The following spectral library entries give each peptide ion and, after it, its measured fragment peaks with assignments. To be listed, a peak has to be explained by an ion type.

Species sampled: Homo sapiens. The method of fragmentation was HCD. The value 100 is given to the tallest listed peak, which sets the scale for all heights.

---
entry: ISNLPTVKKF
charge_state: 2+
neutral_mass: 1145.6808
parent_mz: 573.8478
mass: [120.080, 166.086, 173.128, 181.096, 183.112, 199.107, 200.139, 201.123, 202.082, 228.133, 228.170, 257.196, 277.153, 280.165, 287.169, 294.180, 297.155, 298.176, 315.165, 356.262, 360.225, 400.254, 416.764, 422.275, 426.270, 428.250, 473.789, 507.292, 508.793, 517.304, 521.341, 554.364, 622.392, 701.428, 702.421, 719.443, 832.527, 946.569, 1016.574, 1033.598]
ab: [3, 3, 14, 3, 4, 3, 15, 15, 16, 4, 6, 9, 2, 9, 3, 10, 26, 9, 55, 2, 5, 14, 3, 12, 19, 11, 5, 2, 2, 17, 4, 23, 4, 4, 2, 100, 11, 16, 3, 31]
annotation: ["Imm-F", "y1", "a2", "PT-H2O internal", "b2-H2O", "PT internal", "NL-CO internal", "b2", "SN internal", "NL internal", "VK internal", "KK internal", "y2-NH3", "PTV-H2O internal", "a3", "y2", "b3-H2O", "PTV internal", "b3", "VKK internal", "y6++", "a4", "y7++", "y3", "PTVK internal", "b4", "y8++", "b5-H2O", "y9-NH3++", "y9++", "y4", "PTVKK internal", "y5", "y6-H2O", "y6-NH3", "y6", "y7", "y8", "y9-NH3", "y9"]
Match confidence: 0.99

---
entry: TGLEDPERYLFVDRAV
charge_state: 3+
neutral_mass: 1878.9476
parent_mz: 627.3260
mass: [120.080, 131.081, 136.076, 159.076, 171.113, 272.160, 345.224, 383.205, 460.252, 559.319, 569.820, 674.359, 682.868, 683.369, 706.386, 740.381, 795.897, 796.399, 804.903, 861.446, 861.946, 889.954]
ab: [20, 6, 9, 17, 4, 7, 16, 5, 4, 6, 6, 4, 78, 100, 13, 9, 5, 8, 18, 8, 16, 9]
annotation: ["Imm-F", "a2", "Imm-Y", "b2", "y2-H2O", "b3", "y3", "PER internal", "y4", "y5", "y9++", "y11-NH3++", "y11++", "y11++ iso1", "y6", "y12++", "y13-H2O++", "y13-H2O++ iso1", "y13++", "y14++", "y14++ iso1", "y15++"]
Match confidence: 0.99

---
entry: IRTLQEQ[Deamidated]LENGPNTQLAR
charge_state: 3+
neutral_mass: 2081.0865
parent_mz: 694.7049
mass: [101.072, 102.056, 127.088, 175.120, 246.156, 253.166, 306.693, 359.240, 391.710, 400.226, 420.223, 484.326, 556.794, 588.347, 612.383, 702.390, 741.424, 799.440, 856.462, 870.473, 953.472, 970.511, 983.552, 1099.549, 1100.547, 1112.601]
ab: [37, 77, 14, 62, 18, 11, 12, 15, 15, 32, 13, 15, 63, 32, 17, 12, 41, 62, 52, 100, 17, 53, 40, 11, 11, 54]
annotation: ["Imm-Q", "Imm-E", "b2-NH3++", "y1", "y2", "b2-NH3", "b5++", "y3", "y7-NH3++", "y7++", "y8-NH3++", "b4", "b9++", "y5", "b5", "y6", "b6", "y7", "y8", "b7", "y9-NH3", "y9", "b8", "y10", "y10 iso1", "b9"]
Match confidence: 0.99